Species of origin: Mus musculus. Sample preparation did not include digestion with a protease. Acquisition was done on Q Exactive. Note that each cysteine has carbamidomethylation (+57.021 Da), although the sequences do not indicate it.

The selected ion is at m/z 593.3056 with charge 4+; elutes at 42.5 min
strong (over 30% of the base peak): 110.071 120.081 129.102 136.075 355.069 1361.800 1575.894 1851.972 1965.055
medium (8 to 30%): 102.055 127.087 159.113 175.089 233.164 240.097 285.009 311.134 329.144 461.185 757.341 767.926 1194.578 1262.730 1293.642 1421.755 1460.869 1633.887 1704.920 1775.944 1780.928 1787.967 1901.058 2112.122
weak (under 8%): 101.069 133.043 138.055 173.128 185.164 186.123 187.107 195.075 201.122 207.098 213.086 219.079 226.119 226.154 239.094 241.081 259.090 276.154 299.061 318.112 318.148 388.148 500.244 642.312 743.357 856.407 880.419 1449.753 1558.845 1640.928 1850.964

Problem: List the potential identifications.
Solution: EEFLAM[+15.9949]VIKVGVASHKDSHKE (90%)

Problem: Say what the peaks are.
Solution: 276.154: y2 | 500.244: y4 | 743.357: y6 | 880.419: y7 | 1194.578: y11 | 1293.642: y12 | 1421.755: y13 | 767.926: y14²⁺ | 1633.887: y15 | 1780.928: y16 | 1851.972: y17 | 1965.055: y18 | 2112.122: y19 | 259.090: b2 | 1787.967: y17-CH4SO | 1901.058: y18-CH4SO | 241.081: b2-H2O | 388.148: b3-H2O | 102.055: a1 | 318.148: int. AM[+15.9949]V | 110.071: immonium H | 120.081: immonium F

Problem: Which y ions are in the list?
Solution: y2, y4, y6, y7, y11, y12, y13, y14, y15, y16, y17, y18 and y19.

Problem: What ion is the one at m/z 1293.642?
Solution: At m/z 1293.642 the ion is y12, which denotes the last 12 residues (VGVASHKDSHKE), charge 1+.